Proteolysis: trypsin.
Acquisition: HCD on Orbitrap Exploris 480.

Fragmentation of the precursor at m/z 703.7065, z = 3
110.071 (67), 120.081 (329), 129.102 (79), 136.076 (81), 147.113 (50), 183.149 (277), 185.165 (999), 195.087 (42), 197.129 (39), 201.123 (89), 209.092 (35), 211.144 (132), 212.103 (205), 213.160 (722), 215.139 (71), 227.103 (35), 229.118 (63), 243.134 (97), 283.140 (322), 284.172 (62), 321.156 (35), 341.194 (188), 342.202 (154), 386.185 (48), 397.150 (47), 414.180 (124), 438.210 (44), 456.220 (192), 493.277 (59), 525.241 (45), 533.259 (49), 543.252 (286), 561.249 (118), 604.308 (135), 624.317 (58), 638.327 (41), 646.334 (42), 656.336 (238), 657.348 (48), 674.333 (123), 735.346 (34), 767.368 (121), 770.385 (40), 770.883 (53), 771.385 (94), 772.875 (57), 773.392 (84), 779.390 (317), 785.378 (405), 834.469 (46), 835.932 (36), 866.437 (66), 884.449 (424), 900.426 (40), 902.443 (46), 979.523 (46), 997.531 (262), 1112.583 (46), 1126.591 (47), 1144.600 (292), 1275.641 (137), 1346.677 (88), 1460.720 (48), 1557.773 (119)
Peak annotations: a2 at 185.165, b2 at 213.160, y8 at 884.449, y7 at 785.378, immonium F at 120.081, int(PNA) at 283.140, y14++ at 779.390, y10 at 1144.600, y5 at 543.252, int(PL-CO) at 183.149, y9 at 997.531, y6 at 656.336, int(PN) at 212.103, y4 at 456.220, y3 at 341.194, b3 at 342.202, y11 at 1275.641, int(PL) at 211.144, int(PNAM) at 414.180, int(PNAMFL) at 674.333, y7-H2O at 767.368, y14 at 1557.773, int(PNAMF) at 561.249, int(LE) at 243.134, y14-NH3++ M+1 at 771.385, int(LS) at 201.123, y12 at 1346.677, y1-H2O at 129.102, int(LE-CO) at 215.139, immonium H at 110.071, y8-H2O at 866.437, int(VE) at 229.118, y2 at 284.172, int(PLPNA) at 493.277, int(PLPNAM) at 624.317, y14-NH3++ at 770.883, y1 at 147.113, y13 at 1460.720, int(SN[Deamidated]GH) at 397.150, y10-H2O at 1126.591, b10 at 1112.583, b8 at 834.469, y9-H2O at 979.523, y5-H2O at 525.241, y4-H2O at 438.210, int(GH) at 195.087, y11++ at 638.327, y14-H2O++ at 770.385, y15++ at 835.932, int(EP) at 227.103, int(EP-H2O) at 209.092
Match: VLEPLPNAMFLVELSN[Deamidated]GHK
Assignment confidence: 0.99
Molecular formula: C96H153N23O28S | Theoretical neutral mass: 2108.0976 Da | Precursor error: +0.0 ppm | Intensity explained: 92% | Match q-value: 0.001 | Stretches of unproven order: V1-L2